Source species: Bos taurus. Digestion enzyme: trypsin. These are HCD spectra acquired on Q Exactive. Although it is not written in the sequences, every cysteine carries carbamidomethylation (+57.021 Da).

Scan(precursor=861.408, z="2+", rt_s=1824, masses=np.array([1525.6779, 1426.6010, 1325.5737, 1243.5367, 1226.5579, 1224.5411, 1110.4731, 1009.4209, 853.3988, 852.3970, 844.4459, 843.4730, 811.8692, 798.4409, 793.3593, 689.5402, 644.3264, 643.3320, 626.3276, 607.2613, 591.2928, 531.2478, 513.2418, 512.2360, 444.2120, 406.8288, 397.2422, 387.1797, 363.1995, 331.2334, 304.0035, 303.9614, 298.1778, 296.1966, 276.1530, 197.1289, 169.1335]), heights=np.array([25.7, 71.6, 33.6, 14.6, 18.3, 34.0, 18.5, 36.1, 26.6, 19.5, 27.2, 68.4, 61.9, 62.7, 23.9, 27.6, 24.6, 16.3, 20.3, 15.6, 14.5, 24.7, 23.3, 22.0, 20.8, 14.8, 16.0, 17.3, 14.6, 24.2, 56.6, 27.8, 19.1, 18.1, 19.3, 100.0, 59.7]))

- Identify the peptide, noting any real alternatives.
  VPVTTNTTDSVSDEEK
Confidence in the match: 0.99

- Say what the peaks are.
  169.1335 = a_2 | 197.1289 = b_2 | 276.1530 = y_2 | 296.1966 = b_3 | 397.2422 = b_4 | 607.2613 = y_5 | 793.3593 = y_7 | 811.8692 = y_15 2+ | 852.3970 = precursor-H2O 2+ | 1009.4209 = y_9 | 1110.4731 = y_10 | 1224.5411 = y_11 | 1325.5737 = y_12 | 1426.6010 = y_13 | 1525.6779 = y_14